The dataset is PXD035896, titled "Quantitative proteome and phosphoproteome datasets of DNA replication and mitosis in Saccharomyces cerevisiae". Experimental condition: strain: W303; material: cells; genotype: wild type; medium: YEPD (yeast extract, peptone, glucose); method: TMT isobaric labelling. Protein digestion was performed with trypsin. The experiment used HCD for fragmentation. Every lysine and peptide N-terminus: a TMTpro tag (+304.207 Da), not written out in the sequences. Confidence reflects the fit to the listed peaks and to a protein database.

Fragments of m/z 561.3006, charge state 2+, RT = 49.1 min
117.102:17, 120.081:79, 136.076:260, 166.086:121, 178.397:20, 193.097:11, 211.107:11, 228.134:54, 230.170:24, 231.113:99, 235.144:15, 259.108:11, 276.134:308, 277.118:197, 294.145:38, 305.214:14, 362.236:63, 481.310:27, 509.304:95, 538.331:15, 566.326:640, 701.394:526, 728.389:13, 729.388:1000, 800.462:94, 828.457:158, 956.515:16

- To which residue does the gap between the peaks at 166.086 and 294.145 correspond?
  A gap of 128.059 fits glutamine (Q), residue mass 128.059.

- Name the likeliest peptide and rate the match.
  GFGYVQF
Confidence in the match: almost certain

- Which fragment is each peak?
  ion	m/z
y1	166.086
y2	294.145
b1	362.236
b2	509.304
b3	566.326
b4	729.388
b5	828.457
b6	956.515
y2-H2O	276.134
y2-NH3	277.118
a2	481.310
a3	538.331
a4	701.394
a5	800.462
internal-VQ	228.134
Imm-F	120.081
Imm-Y	136.076
intact tag	305.214